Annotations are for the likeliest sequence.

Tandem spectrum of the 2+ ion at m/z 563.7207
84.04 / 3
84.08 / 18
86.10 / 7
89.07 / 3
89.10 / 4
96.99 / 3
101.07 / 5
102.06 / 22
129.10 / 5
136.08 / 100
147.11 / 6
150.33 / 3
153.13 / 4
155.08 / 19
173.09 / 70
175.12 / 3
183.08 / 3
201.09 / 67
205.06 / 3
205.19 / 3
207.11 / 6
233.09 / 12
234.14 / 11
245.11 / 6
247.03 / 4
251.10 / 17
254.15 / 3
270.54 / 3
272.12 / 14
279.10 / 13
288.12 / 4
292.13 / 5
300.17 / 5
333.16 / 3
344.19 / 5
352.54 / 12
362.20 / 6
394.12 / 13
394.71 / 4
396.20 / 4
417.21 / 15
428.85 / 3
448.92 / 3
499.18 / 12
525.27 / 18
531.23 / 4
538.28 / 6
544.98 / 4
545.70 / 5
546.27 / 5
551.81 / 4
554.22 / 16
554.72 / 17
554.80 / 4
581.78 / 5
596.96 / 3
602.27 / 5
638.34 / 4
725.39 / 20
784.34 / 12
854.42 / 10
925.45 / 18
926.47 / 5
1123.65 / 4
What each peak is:
153.13: y_1 +K[Label:13C(6)]
300.17: y_2 +M[Oxidation]
531.23: y_4 +AC[Carbamidomethyl]
602.27: y_5 +A
279.10: b_2 +YD
394.12: b_3 +D
396.20: y_3-CH4SO
538.28: y_5-CH4SO
784.34: y_7-CH4SO
251.10: a_2
554.72: p-H2O++
136.08: Imm-Y
Assignment: YDDMAAC[Carbamidomethyl]M[Oxidation]K[Label:13C(6)]
Certainty: 0.70

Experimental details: The origin of the sample is Mus musculus. Experimental condition: medium: heavy lysine (13C6-lysine) diet. The proteins had been digested by trypsin. Peptides were fragmented with HCD and the spectra were recorded on Q Exactive.